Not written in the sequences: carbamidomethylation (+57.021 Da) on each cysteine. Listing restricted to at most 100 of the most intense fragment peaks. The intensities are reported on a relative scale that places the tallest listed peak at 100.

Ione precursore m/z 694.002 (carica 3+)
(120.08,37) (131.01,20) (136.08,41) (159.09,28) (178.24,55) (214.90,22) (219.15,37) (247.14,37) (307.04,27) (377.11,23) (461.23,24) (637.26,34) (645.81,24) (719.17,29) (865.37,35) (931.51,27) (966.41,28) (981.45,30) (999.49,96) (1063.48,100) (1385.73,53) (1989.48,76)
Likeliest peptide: FVVDLADSVAPTDIEEGM(+15.99)R, 90%
Modified residues: oxidation on M18
Molecular formula: C89H142N22O33S
Bond coverage: 6 of 18
Marked peaks: [(637.26, "y5"), (865.37, "y7"), (966.41, "y8"), (1063.48, "y9"), (247.14, "b2"), (461.23, "b4"), (219.15, "a2"), (120.08, "F immonium")]

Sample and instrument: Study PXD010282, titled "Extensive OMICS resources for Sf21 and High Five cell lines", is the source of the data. Species in the dataset: Spodoptera frugiperda and Trichoplusia ni. Experimental condition: strain: High Five; material: cells; extract: tryptic peptides, high pH reversed-phase prefractionated; method: MaxQuant Andromeda peak list, HCD FTMS. The proteins underwent trypsin digestion. Fragment peaks have been charge-reduced to 1+ wherever their charge could be determined.